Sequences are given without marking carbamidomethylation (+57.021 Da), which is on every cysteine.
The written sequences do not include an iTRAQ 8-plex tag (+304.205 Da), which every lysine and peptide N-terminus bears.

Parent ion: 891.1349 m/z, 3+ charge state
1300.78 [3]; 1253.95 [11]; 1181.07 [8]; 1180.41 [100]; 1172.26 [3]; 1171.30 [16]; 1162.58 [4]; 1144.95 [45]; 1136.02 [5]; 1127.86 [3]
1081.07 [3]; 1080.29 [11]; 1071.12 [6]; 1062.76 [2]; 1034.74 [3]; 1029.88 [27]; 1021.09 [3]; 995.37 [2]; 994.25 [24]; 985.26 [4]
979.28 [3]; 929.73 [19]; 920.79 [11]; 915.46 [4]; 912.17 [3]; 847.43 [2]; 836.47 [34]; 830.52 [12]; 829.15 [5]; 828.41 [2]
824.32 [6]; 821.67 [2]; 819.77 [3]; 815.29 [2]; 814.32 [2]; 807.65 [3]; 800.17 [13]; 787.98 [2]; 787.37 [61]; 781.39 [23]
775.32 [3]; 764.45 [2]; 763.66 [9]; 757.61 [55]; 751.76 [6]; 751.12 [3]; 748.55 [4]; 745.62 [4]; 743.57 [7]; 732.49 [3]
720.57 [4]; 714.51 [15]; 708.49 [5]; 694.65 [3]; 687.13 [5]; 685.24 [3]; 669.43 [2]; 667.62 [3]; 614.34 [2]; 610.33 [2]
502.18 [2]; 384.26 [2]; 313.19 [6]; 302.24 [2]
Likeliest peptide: ILYLINQGEHLGTTEATEAFF (99%)
Modified residues: only the fixed ones
Chemical formula: C116[13C]7H187N28[15N]O37
Theoretical neutral mass: 2670.3848 Da
Mass error: -0.7 ppm
Explained intensity: 48%
Backbone bonds with an ion: 13 of 20
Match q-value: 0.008
Observed mass: 2670.383 Da
Specificity: one end was not made by the enzyme
Ion assignments: 313.19 y2; 384.26 y3; 614.34 y5; 685.24 y6; 743.57 b10^2; 800.17 b11^2; 807.65 b4; 814.32 y7; 915.46 y8; 920.79 b5 or b14-H2O^2; 929.73 b14^2; 994.25 b15^2; 1029.88 b16^2; 1034.74 b6; 1080.29 b17^2; 1144.95 b18^2; 1162.58 b7; 1171.30 b19-H2O^2; 1180.41 b19^2; 1253.95 b20^2

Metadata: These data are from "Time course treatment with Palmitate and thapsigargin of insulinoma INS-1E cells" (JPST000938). The biological source of the sample is Rattus rattus. Digested with trypsin. MS/MS on LTQ Orbitrap Velos, fragmentation by CID. Fragment tolerance: 0.5 m/z.